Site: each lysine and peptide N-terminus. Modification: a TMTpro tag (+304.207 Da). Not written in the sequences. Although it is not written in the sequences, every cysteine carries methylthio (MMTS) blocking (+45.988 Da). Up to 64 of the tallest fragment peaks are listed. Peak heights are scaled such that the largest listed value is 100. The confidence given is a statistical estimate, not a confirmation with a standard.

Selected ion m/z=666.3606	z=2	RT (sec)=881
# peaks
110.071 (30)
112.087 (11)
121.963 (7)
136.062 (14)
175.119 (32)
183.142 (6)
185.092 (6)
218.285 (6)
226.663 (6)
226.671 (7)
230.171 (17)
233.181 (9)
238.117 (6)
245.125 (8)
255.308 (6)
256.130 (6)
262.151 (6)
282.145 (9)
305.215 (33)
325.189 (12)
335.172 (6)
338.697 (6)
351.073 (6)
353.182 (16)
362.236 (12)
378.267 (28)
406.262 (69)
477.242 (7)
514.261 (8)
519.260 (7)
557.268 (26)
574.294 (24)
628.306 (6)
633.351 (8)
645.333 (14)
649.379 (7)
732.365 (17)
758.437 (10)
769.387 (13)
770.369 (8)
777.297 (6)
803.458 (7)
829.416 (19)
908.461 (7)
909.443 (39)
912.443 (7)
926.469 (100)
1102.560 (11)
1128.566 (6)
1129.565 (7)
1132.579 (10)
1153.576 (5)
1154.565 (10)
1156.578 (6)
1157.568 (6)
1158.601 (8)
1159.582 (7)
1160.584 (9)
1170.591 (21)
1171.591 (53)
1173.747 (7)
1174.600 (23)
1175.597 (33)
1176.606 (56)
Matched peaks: 112.087: imm. R-NH3; 175.119: y1+; 185.092: internal PS; 238.117: internal PSA-H2O; 245.125: y2-NH3+; 256.130: internal PSA; 262.151: y2+; 282.145: internal PPS; 305.215: intact tag; 353.182: internal PPSA; 378.267: a1+; 406.262: b1+; 477.242: y4+; 557.268: y5-NH3+; 574.294: y5+; 628.306: y6-NH3+; 645.333: y6+; 732.365: y7+; 758.437: b5+; 829.416: y8+; 908.461: y9-H2O+; 909.443: y9-NH3+; 926.469: y9+
Peptide: TPPSAPSQSR
Match confidence: very strong, 99%
PTMs: only the fixed ones
Formula: C50[13C]7H95N15[15N]2O19
Calculated monoisotopic mass: 1330.7166 Da
Explained intensity: 50%
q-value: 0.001
Protein: Serine/arginine repetitive matrix protein 2 (SRRM2, Q9UQ35)
Protein positions: 2409-2418
Protein's organism: Homo sapiens
Stretches of unproven order: S7-Q8

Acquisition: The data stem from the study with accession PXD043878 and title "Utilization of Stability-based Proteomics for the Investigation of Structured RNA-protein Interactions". The sample was obtained from Homo sapiens. Sample details: strain: LNCaP; material: nuclear lysate. Enzymatic digestion was performed using trypsin. Peptides were fragmented with HCD and the spectra were recorded on Orbitrap Exploris 480.